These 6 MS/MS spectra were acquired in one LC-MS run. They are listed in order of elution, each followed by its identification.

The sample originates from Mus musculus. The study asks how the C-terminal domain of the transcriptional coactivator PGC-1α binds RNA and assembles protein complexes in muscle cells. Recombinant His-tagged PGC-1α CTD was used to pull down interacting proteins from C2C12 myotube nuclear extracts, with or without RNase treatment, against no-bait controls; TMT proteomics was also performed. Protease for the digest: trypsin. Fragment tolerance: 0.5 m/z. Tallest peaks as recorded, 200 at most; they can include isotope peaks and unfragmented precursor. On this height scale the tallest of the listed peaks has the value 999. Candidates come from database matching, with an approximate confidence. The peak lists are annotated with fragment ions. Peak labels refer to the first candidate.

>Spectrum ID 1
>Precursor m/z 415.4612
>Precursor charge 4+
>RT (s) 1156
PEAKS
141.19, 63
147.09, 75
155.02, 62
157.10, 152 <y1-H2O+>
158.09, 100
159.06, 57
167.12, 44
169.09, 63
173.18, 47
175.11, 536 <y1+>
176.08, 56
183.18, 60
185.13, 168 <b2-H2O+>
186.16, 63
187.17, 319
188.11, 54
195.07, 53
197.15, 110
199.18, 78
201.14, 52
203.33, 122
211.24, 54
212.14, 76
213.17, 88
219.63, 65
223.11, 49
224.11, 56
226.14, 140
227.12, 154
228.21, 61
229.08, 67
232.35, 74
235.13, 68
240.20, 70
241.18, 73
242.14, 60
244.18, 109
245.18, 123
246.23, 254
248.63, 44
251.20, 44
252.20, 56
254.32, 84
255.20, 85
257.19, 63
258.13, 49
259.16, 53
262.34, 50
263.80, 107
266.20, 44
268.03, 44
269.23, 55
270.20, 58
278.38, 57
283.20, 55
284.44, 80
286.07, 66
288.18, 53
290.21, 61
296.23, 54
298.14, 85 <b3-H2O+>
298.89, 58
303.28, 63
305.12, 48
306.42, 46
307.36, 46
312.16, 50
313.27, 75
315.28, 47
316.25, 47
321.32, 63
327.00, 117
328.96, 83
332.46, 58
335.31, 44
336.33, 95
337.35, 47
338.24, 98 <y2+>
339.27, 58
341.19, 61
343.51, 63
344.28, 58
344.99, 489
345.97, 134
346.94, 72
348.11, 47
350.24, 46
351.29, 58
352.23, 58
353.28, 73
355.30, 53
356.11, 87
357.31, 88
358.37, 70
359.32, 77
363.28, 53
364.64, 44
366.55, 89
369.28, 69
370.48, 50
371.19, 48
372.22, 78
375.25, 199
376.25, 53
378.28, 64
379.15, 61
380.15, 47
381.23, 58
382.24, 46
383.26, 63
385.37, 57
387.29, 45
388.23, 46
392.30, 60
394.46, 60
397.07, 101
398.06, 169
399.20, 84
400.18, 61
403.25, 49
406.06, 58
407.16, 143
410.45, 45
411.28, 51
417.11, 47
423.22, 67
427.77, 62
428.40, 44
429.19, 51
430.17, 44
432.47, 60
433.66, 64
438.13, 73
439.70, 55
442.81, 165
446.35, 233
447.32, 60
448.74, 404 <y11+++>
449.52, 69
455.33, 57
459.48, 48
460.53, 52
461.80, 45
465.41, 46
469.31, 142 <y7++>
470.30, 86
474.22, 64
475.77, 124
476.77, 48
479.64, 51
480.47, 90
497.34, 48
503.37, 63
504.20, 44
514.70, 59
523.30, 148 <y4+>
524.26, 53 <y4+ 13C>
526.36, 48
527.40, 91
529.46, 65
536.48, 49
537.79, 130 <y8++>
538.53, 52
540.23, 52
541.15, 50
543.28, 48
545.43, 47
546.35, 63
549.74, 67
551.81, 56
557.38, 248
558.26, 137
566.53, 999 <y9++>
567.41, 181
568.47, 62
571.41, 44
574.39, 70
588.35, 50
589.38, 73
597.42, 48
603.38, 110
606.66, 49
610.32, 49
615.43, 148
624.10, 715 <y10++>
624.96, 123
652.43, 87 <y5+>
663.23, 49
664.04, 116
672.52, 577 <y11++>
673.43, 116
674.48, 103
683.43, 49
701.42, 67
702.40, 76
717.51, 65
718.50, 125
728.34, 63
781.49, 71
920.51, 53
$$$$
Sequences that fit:
- TTLPDGHREEGKYR, probability 99%
Modifications: none; Elemental formula: C70H111N23O24; Monoisotopic mass: 1657.8172 Da; Residues whose order the peaks leave open: T1-L3, R8-E9, G11-K12

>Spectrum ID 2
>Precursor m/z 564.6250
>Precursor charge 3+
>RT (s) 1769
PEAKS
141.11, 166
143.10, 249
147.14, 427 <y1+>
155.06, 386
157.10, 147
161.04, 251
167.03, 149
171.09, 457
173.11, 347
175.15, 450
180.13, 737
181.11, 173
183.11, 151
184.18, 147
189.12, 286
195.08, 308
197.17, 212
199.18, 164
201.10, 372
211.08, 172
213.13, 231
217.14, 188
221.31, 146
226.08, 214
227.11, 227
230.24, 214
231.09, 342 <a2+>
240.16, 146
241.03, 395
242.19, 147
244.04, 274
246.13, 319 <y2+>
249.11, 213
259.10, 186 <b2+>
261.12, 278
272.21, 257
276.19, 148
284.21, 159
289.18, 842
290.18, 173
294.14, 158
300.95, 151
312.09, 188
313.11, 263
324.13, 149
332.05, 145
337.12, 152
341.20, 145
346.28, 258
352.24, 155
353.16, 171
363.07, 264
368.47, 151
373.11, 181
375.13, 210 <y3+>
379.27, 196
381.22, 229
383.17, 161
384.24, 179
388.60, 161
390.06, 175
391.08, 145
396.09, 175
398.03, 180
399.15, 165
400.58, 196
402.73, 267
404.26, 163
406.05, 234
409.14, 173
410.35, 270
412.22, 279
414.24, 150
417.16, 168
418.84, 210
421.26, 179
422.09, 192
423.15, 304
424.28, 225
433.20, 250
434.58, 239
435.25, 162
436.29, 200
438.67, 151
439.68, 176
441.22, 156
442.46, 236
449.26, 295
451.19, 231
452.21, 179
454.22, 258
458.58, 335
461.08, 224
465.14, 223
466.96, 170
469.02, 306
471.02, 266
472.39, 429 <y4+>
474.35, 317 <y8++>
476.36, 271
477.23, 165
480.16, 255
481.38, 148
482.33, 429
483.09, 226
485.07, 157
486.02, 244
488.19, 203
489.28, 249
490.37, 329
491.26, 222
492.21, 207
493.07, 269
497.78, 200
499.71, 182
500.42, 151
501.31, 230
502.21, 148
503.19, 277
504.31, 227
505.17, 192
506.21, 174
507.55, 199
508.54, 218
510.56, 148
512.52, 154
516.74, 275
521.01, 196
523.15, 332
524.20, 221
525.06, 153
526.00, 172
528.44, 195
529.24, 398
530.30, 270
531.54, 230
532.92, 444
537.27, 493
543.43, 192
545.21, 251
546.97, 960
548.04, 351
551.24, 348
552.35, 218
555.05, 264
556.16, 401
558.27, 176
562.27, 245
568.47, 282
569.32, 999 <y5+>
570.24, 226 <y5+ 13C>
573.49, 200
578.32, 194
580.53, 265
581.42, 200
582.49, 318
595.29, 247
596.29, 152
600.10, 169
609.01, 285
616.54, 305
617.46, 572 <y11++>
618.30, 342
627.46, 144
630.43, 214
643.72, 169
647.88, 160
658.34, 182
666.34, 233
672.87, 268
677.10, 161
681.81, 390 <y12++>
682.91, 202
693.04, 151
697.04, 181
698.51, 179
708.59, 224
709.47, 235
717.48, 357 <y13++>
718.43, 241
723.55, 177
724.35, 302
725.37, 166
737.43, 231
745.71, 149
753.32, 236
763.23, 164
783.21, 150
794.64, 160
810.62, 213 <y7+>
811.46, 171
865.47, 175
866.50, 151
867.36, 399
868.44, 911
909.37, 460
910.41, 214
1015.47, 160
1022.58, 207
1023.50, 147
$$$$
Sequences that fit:
- EEAEATNHLKPPEVK, probability 99%
Modifications: none; Elemental formula: C73H118N20O26; Monoisotopic mass: 1690.8526 Da; Residues whose order the peaks leave open: A5-N7, L9-K10

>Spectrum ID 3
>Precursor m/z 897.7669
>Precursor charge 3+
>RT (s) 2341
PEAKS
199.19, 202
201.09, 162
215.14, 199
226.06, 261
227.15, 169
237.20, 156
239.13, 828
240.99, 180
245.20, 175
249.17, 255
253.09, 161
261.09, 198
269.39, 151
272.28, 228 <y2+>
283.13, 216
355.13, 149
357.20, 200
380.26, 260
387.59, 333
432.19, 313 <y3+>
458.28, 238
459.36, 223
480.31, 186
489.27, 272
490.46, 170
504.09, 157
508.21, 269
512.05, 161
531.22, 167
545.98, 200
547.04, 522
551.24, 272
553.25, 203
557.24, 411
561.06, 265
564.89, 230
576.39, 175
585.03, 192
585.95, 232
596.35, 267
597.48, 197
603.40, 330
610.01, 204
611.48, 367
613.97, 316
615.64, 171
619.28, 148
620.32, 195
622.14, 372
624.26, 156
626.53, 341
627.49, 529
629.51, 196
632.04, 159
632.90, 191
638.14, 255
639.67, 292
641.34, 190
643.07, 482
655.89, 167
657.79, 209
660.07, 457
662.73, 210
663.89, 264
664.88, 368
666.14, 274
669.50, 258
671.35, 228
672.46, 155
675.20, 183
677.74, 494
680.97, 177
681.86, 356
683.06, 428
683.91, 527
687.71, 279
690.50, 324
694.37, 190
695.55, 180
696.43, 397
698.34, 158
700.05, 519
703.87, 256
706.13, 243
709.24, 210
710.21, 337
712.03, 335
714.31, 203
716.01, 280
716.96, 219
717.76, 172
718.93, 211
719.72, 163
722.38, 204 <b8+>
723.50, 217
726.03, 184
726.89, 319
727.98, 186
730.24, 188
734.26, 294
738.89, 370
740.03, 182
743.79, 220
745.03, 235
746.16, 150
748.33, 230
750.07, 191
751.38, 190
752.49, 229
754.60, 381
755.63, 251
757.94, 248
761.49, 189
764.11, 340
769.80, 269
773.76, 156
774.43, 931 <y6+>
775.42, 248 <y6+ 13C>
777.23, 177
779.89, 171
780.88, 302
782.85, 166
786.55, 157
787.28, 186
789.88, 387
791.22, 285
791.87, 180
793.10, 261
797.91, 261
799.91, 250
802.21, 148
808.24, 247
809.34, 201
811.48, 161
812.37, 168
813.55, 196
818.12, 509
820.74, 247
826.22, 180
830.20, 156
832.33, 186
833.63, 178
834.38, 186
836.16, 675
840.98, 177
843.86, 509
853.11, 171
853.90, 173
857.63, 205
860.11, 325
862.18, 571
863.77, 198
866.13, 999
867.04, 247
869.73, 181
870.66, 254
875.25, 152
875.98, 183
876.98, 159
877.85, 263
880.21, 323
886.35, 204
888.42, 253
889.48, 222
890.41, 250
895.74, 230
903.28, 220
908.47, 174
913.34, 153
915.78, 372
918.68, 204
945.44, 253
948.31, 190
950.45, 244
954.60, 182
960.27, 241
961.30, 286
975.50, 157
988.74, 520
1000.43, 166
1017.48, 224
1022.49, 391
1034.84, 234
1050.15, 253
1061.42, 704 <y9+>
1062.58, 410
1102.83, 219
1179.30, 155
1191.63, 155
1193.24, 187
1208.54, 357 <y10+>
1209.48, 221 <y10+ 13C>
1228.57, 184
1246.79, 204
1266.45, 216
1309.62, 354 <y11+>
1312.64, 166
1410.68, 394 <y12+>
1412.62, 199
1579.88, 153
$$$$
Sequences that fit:
- TSGPPKGPSKASSVTTFTGEPNMC(cam)PR, probability 99%
Modifications: carbamidomethylation on C24; Elemental formula: C113H183N33O39S2; Monoisotopic mass: 2690.2792 Da; Residues whose order the peaks leave open: T1-P8, S9-V14, T18-E20, P21-M23, P25-R26

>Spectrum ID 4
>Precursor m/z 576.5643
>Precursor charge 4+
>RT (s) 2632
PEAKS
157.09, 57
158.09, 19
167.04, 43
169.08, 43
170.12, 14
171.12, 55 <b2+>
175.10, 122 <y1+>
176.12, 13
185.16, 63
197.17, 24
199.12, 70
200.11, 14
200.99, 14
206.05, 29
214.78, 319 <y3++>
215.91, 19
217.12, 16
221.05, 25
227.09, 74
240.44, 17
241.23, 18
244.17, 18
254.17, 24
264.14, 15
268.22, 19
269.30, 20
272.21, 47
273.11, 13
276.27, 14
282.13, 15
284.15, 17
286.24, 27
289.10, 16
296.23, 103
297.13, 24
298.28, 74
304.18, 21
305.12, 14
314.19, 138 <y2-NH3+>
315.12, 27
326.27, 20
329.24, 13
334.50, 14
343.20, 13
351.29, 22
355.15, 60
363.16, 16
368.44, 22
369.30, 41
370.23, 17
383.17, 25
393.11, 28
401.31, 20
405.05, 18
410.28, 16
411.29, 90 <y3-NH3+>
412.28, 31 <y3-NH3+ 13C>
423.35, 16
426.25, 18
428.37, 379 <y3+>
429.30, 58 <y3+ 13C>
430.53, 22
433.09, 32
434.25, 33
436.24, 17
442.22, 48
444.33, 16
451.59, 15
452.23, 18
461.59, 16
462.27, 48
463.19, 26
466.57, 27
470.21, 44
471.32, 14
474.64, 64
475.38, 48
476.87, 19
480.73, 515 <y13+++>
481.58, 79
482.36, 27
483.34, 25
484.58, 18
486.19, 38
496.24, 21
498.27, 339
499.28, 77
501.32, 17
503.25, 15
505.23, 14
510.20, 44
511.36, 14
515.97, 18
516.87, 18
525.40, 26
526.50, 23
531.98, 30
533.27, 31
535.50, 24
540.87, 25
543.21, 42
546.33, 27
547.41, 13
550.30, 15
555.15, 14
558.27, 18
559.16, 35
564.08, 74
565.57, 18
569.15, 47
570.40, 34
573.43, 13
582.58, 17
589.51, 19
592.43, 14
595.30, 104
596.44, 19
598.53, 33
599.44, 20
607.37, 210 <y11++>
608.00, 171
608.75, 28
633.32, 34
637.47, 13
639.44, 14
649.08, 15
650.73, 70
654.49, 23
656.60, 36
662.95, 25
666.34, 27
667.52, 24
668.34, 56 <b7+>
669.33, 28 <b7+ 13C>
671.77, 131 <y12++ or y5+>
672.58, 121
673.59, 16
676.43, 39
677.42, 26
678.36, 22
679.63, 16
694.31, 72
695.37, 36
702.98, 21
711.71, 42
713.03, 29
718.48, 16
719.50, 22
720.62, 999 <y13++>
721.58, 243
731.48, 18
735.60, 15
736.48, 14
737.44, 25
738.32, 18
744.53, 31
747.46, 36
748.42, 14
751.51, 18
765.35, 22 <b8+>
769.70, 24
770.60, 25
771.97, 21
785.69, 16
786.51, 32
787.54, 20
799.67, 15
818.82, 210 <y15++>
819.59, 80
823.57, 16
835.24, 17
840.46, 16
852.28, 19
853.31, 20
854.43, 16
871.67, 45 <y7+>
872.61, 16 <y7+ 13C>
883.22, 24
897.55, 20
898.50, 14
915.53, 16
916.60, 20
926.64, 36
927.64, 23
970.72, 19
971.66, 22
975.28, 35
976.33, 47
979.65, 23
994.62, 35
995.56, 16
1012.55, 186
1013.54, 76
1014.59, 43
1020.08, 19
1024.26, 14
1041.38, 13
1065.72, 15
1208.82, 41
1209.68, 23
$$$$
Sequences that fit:
- AVPSPSEPVPESGVVSIKDPRR, probability 99%
Modifications: none; Elemental formula: C100H167N29O33; Monoisotopic mass: 2302.2281 Da; Residues whose order the peaks leave open: A1-V2, P3-E7, P10-E11, S12-V15, S16-D19, P20-R21

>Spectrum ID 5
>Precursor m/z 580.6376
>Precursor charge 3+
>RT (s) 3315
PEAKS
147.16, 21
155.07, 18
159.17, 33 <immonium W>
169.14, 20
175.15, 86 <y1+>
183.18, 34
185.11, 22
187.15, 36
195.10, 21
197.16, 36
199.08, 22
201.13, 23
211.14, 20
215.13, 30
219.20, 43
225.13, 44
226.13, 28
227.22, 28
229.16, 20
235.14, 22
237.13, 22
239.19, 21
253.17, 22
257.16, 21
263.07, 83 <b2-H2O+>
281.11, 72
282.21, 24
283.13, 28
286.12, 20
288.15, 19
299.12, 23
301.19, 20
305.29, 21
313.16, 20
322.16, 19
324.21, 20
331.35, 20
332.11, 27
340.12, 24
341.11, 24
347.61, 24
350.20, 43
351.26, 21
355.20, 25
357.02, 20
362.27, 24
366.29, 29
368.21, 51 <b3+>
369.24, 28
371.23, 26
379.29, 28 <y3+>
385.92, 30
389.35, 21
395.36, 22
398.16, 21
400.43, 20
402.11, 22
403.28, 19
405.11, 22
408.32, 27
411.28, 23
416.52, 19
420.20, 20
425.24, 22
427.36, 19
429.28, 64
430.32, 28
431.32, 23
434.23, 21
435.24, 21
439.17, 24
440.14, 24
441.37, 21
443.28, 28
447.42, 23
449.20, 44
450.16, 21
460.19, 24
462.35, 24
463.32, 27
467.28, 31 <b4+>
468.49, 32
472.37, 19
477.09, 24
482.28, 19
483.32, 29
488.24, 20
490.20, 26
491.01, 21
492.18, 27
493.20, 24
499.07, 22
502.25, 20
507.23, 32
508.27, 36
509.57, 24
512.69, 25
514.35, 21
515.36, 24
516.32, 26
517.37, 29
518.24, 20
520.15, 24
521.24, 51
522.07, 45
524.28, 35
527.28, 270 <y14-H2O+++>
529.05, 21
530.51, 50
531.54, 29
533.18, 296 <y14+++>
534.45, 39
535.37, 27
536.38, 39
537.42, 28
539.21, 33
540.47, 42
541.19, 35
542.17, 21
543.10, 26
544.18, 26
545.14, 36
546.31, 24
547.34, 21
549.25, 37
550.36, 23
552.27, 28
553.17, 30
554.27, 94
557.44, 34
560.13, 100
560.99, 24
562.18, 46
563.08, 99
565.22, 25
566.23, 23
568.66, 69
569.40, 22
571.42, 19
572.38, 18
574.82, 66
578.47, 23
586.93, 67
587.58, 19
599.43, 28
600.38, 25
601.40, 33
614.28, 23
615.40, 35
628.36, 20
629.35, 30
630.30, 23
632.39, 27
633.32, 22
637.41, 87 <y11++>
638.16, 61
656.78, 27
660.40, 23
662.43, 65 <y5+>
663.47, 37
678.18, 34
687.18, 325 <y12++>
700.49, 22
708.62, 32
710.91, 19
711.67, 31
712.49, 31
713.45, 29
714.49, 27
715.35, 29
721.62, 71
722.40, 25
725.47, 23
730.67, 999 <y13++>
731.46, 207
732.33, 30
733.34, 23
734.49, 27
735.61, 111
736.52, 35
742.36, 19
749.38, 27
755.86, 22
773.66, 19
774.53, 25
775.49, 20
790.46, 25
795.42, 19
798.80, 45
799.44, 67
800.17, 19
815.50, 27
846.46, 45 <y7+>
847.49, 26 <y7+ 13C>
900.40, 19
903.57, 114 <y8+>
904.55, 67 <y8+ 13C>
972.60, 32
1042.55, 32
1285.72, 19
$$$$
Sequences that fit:
- (ac)-THSVTLRGPSPWGFR, probability 99%
Modifications: acetylation on the N-terminus; Elemental formula: C79H118N24O21; Monoisotopic mass: 1738.8903 Da; Residues whose order the peaks leave open: T5-R7, P9-S10, P11-W12, G13-F14

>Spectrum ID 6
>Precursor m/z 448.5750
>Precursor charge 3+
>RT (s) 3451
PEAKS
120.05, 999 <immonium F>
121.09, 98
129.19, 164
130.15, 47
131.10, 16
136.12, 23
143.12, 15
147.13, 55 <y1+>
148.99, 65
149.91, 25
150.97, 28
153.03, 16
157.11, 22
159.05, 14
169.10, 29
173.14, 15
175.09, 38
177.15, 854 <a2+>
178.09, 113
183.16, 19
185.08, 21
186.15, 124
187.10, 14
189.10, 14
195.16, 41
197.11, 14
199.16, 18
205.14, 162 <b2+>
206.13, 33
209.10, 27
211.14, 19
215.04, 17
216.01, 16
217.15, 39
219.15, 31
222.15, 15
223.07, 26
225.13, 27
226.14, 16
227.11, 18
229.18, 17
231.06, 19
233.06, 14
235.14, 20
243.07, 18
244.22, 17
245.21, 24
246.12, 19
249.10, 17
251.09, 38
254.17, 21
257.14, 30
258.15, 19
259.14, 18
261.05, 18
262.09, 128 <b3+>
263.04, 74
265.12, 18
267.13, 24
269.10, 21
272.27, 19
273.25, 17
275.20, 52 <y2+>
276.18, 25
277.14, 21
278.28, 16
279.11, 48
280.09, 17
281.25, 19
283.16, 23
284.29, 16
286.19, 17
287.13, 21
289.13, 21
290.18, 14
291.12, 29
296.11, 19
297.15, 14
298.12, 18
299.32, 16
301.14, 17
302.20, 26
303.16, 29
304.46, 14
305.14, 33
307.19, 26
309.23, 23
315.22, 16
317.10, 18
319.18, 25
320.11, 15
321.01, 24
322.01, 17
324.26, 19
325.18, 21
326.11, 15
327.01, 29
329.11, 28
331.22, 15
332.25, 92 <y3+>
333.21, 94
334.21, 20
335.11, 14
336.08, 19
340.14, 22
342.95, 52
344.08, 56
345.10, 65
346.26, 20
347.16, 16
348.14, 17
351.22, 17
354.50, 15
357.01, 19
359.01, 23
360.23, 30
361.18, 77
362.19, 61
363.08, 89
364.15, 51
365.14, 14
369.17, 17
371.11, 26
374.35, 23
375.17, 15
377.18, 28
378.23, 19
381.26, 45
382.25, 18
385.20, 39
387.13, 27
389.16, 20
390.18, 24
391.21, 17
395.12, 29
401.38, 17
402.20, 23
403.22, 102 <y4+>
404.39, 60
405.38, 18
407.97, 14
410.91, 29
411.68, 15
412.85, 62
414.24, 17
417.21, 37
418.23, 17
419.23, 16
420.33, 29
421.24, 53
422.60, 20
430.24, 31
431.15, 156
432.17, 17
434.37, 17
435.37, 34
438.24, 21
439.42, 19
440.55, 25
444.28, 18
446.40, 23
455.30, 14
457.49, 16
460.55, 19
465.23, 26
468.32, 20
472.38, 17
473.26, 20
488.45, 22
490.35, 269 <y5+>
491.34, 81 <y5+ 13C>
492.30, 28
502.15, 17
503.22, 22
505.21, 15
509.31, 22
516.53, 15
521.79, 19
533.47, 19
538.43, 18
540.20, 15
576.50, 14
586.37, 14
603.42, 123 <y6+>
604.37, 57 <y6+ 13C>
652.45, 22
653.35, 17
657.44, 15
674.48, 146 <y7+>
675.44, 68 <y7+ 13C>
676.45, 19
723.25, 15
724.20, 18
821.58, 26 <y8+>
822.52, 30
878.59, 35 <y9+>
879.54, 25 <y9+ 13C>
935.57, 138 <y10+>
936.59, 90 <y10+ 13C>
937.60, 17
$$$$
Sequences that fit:
- GFGFGGFAISAGKK, probability 99%
Modifications: none; Elemental formula: C64H94N16O16; Monoisotopic mass: 1342.7034 Da; Residues whose order the peaks leave open: G1-F2